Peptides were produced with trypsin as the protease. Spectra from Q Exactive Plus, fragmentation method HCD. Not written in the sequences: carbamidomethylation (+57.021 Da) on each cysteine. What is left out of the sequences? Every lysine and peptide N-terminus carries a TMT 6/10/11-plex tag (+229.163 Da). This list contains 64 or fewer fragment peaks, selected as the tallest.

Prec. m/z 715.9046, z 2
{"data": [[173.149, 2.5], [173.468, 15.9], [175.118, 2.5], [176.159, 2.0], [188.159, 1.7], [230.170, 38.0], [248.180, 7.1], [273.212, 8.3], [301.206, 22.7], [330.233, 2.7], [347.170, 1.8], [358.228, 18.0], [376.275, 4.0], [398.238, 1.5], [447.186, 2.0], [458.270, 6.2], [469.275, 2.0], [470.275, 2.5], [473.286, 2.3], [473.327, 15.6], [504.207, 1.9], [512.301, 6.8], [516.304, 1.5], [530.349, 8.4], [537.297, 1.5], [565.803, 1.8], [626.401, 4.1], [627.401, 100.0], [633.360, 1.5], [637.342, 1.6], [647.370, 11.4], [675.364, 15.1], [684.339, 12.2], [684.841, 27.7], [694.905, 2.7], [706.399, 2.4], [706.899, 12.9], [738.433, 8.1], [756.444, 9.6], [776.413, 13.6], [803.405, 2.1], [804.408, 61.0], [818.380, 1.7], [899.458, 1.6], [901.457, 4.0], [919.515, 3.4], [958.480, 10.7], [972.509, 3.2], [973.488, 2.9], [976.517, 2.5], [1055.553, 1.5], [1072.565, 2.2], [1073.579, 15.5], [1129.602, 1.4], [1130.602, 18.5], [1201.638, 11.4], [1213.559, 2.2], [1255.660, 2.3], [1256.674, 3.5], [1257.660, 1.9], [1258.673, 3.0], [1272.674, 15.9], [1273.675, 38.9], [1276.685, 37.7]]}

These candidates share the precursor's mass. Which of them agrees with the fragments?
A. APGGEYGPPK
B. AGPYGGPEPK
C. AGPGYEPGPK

The answer is C.

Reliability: 99%
Annotated peaks:
| m/z | ion |
|---|---|
| 376.28 | y1 |
| 473.33 | y2 |
| 530.35 | y3 |
| 627.40 | y4 |
| 756.44 | y5 |
| 919.52 | y6 |
| 1073.58 | y8 |
| 537.30 | y8^2 |
| 1130.60 | y9 |
| 565.80 | y9^2 |
| 301.21 | b1 |
| 358.23 | b2 |
| 512.30 | b4 |
| 675.36 | b5 |
| 804.41 | b6 |
| 901.46 | b7 |
| 958.48 | b8 |
| 738.43 | y5-H2O |
| 273.21 | a1 |
| 330.23 | a2 |
| 647.37 | a5 |
| 776.41 | a6 |
| 706.90 | parent-H2O^2 |
| 447.19 | PGYE internal |
| 230.17 | tag ion |